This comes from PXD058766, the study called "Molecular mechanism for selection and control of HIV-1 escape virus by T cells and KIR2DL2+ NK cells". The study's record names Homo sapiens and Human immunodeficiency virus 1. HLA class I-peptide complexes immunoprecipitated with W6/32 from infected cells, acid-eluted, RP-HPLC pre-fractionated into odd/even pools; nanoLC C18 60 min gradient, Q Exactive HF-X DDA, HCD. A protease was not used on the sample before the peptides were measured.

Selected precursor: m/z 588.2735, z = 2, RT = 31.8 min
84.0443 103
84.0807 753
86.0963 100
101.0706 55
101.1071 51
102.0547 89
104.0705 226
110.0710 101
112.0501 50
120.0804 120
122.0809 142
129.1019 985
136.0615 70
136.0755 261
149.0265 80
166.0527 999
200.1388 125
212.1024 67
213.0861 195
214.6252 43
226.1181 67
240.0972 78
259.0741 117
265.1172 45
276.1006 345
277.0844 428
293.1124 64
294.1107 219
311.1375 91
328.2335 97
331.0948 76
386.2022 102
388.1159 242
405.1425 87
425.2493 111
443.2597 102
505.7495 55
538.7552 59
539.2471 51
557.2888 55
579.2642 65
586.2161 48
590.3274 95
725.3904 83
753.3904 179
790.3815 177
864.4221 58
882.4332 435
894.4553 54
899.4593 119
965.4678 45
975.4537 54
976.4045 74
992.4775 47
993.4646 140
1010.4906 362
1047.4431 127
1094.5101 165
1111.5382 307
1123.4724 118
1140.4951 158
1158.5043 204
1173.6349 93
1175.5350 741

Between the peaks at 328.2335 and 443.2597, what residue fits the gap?
Observed 115.0262, residue mass 115.0269, matched to aspartate (D).

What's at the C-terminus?
Methionine, symbol M.

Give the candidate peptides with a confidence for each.
KAKDFYEQM(ox)
Reliability: high
Lower-ranked matches: none found

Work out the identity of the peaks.
84.0443 → imm. E-H2O
84.0807 → imm. K-NH3
101.0706 → imm. Q
101.1071 → a1
102.0547 → imm. E
120.0804 → imm. F
136.0755 → imm. Y
166.0527 → y1
200.1388 → b2
276.1006 → y2-H2O
277.0844 → y2-NH3
294.1107 → y2
328.2335 → b3
405.1425 → y3-H2O
425.2493 → b4-H2O
443.2597 → b4
505.7495 → b8(2+)
579.2642 → precursor-H2O(2+)
586.2161 → y4
590.3274 → b5
725.3904 → a6
753.3904 → b6
864.4221 → b7-H2O
882.4332 → b7
976.4045 → y7
992.4775 → b8-H2O
993.4646 → b8-NH3
1010.4906 → b8
1047.4431 → y8
1175.5350 → precursor

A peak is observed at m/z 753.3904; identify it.
The identity of the m/z 753.3904 peak is b6: the first 6 residues (KAKDFY), charge 1+.

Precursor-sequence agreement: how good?
Error in ppm: -0.4 (calculated m/z 588.2737).